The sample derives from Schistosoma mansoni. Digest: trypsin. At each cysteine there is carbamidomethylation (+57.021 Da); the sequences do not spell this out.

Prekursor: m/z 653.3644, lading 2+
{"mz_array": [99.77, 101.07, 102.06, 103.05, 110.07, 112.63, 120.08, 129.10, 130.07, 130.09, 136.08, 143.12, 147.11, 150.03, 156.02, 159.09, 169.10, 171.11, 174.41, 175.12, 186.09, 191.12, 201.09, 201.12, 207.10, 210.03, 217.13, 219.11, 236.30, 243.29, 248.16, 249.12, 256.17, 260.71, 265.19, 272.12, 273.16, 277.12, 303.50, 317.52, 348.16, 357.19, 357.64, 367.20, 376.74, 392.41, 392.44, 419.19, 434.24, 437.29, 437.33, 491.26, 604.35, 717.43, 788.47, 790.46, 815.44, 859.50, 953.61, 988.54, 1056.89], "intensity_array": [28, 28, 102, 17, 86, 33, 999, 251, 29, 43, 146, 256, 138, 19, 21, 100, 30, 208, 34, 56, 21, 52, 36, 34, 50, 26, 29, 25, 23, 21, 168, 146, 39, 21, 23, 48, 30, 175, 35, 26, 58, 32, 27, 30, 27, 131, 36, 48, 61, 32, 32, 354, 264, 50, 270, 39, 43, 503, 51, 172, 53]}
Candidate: VAFEAALIGWTK [0.99]
Modified residues: none | Theoretical neutral mass: 1304.7129 Da | Precursor mass error: +1.1 ppm | Bond coverage: 10 of 11 | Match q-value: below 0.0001 | From protein: MICOS complex subunit MIC60 (A0A3Q0KGG3) | Species: Schistosoma mansoni | Neutral mass: 1304.714 Da
Annotation:
| m/z | ion |
|---|---|
| 147.11 | y1 |
| 248.16 | y2 |
| 434.24 | y3 |
| 491.26 | y4 |
| 604.35 | y5 |
| 717.43 | y6 |
| 788.47 | y7 |
| 859.50 | y8 |
| 988.54 | y9 |
| 171.11 | b2 |
| 129.10 | y1-H2O |
| 130.09 | y1-NH3 |
| 143.12 | a2 |
| 191.12 | int. AF-CO |
| 201.09 | int. EA |
| 219.11 | int. AF |
| 249.12 | int. FE-CO |
| 256.17 | int. AAL |
| 272.12 | int. EAA |
| 277.12 | int. FE |
| 348.16 | int. AFE |
| 357.19 | int. IGW |
| 419.19 | int. AFEA |
| 102.06 | E immonium |
| 120.08 | F immonium |
| 159.09 | W immonium |